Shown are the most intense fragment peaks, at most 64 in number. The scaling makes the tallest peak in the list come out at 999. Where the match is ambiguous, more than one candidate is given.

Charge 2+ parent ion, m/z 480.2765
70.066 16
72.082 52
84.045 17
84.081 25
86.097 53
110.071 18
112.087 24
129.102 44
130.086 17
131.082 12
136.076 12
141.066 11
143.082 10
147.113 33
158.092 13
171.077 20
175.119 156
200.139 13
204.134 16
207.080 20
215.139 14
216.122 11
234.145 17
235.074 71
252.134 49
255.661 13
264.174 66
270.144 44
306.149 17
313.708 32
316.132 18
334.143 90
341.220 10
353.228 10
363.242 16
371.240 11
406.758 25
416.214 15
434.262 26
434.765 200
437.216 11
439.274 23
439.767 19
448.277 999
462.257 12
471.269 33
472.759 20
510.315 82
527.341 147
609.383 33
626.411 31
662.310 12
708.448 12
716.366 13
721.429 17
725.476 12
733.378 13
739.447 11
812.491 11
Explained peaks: p-64^2+ = 448.277, y(1) = 175.119, y(4) = 527.341, b(3) = 334.143, y(4)-17 = 510.315, b(2) = 235.074, y(4)^2+ = 264.174, imm(V) = 72.082, b(3)-64 = 270.144, y(5)-17 = 609.383, p-18^2+ = 471.269, y(5)^2+ = 313.708, y(5) = 626.411, y(7)^2+ = 406.758, imm(R-17) = 112.087, b(2)-64 = 171.077, a(2) = 207.080, b(3)-18 = 316.132, a(3) = 306.149, y(6)^2+ = 363.242, imm(P) = 70.066, y(1)-17 = 158.092, y(4)-17^2+ = 255.661, y(6) = 725.476, y(6)-17 = 708.448, internal-PVR = 353.228
Proposed peptide: M(+15.99)SVVPVRR
Match probability: 99%
Mods: oxidation on M1 | Chemical formula: C40H74N14O11S | Explained intensity: 72% | Backbone bonds with an ion: 5 of 7 | Source protein: Small ribosomal subunit protein uS5 (Esi_0345_0012, D7FYI4) | Precursor neutral mass: 958.538 Da | Order not shown by the fragments: P5-R7

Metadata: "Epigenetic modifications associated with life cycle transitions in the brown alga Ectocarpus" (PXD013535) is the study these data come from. Taxon: Ectocarpus siliculosus. Experimental condition: strain: Ec32; material: histones from isolated nuclei; extract: acid-extracted histones, SDS-PAGE gel band, protease digest. The proteins underwent trypsin digestion. Instrument: Q Exactive HF-X; fragmentation: HCD.